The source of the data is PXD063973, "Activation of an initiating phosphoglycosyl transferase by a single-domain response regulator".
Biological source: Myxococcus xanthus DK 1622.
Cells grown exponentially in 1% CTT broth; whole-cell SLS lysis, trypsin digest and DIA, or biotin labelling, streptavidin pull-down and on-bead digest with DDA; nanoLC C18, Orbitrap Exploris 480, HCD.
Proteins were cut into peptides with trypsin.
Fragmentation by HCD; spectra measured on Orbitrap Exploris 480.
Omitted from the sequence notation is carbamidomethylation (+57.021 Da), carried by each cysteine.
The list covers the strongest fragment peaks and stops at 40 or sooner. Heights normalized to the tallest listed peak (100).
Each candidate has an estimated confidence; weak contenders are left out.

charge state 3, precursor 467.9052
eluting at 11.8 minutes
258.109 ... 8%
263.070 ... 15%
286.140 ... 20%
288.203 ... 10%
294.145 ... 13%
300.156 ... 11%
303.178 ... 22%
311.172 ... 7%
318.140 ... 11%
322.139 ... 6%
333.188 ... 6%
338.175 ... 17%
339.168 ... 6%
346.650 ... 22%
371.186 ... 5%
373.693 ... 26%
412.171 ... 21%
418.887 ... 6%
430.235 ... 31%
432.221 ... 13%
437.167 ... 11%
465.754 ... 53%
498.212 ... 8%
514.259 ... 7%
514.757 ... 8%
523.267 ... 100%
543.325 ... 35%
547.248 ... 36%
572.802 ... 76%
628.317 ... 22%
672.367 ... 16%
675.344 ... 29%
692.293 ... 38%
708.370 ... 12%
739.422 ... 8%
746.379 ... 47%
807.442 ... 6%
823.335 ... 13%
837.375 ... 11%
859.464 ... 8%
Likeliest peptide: EQVDALAKDEQR
Chance of being right: 99%
PTMs: none | Chemical formula: C57H96N18O23 | Monoisotopic mass: 1400.6896 Da | Bonds covered: 9 of 11 | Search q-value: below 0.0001 | Source protein: DUF4139 domain-containing protein (MXAN_0657, Q1DEJ8) | Organism: Myxococcus xanthus | Neutral mass: 1400.694 Da
Marked peaks:
258.109 → b2
286.140 → internal VDA
300.156 → internal DAL
303.178 → y2
338.175 → y5^2
339.168 → b3-H2O
373.693 → y6^2
430.235 → y7^2
432.221 → y3
465.754 → y8^2
514.259 → y9-H2O^2
514.757 → y9-NH3^2
523.267 → y9^2
547.248 → y4
572.802 → y10^2
628.317 → y11-NH3^2
675.344 → y5
746.379 → y6
859.464 → y7